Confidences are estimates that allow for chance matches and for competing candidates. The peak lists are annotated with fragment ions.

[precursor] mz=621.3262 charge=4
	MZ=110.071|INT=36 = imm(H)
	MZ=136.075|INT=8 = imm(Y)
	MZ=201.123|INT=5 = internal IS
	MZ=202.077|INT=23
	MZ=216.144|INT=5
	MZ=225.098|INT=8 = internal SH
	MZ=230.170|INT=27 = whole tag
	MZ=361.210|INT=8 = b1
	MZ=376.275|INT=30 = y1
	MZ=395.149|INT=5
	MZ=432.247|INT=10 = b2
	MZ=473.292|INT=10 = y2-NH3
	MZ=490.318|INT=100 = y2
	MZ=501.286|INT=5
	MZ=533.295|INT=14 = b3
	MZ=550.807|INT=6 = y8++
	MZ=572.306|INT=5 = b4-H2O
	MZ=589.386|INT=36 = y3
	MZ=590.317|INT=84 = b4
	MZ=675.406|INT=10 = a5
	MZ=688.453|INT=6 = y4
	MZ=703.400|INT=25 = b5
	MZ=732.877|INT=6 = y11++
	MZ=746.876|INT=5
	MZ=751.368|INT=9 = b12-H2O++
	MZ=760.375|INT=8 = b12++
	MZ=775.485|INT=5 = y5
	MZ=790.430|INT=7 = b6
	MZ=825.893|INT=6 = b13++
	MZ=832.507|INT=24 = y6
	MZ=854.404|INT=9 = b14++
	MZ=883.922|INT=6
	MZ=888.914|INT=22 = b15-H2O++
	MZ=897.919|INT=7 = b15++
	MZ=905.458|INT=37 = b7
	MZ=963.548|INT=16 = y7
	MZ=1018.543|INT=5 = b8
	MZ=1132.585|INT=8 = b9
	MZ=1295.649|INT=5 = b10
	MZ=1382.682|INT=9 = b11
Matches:
* [+229.1629]-MATGISDLNYSHMGSVVNK[+229.1629] - 0.99
Mods: a TMT 6/10/11-plex tag on the N-terminus and a TMT 6/10/11-plex tag on K19
Precursor error: -0.2 ppm
Share of listed intensity explained: 93%
Bonds covered: 18 of 18
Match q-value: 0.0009
From protein: SusC/RagA family TonB-linked outer membrane protein (EU348_03050, A0A411DIJ2)
Position in protein: 657-675
Specificity: one end was not made by the enzyme

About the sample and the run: The sample was prepared from Chryseobacterium sp. P567. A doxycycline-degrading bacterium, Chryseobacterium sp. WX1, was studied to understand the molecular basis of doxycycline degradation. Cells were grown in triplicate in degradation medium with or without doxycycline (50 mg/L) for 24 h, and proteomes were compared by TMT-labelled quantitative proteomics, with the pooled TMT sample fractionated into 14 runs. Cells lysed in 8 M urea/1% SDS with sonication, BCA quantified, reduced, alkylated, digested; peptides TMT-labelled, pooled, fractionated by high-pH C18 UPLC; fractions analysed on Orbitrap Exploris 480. The sample: strain: WX1; material: cells; time: 24 h; medium: doxycycline degradation medium. Proteins were digested with trypsin. Recorded with HCD fragmentation (instrument: Orbitrap Exploris 480).